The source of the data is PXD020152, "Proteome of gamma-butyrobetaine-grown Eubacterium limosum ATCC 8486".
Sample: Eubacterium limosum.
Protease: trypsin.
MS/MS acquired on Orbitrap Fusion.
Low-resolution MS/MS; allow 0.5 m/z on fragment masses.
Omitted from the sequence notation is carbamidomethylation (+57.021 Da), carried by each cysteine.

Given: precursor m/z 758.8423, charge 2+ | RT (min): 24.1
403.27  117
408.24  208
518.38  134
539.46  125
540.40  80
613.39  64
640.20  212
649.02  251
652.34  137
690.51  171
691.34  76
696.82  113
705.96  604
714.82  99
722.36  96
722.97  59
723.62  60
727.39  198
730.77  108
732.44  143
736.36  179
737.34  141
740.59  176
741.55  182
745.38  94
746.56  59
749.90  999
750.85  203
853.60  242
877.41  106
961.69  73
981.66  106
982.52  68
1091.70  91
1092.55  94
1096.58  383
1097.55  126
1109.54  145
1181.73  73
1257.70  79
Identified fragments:
m/z 408.24: y3 +M[+15.9949]NK
m/z 539.46: y4 +M
m/z 640.20: y5 +T
m/z 853.60: y7 +VN
m/z 981.66: y8 +Q
m/z 1096.58: y9 +D
m/z 649.02: y11 2+ +TV
m/z 730.77: y12 2+ +Y
m/z 877.41: b8
m/z 1109.54: b10 +TM
m/z 736.36: y6-H2O
m/z 403.27: b4-H2O
m/z 518.38: b5-H2O
m/z 745.38: b7-H2O
m/z 961.69: b9-NH3
m/z 1091.70: b10-H2O
m/z 1092.55: b10-NH3
m/z 749.90: precursor-H2O 2+
m/z 746.56: b7-H2O 13C
m/z 982.52: y8 13C
m/z 1097.55: y9 13C
Suggested sequence: GYTVDQVNTMM[+15.9949]NK
Certainty: 98%
PTMs: oxidation on M11
Molecular formula: C62H101N17O23S2
Calculated monoisotopic mass: 1515.6698 Da
Mass error: +0.2 ppm
Intensity explained: 59%
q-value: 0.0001
Protein: Acetate kinase (ackA, A0AAC9QVB0)
Location: 257-269
Organism: Eubacterium limosum
Observed mass: 1515.670 Da
Order taken from the database: T3-V4, V7-N8, M11-K13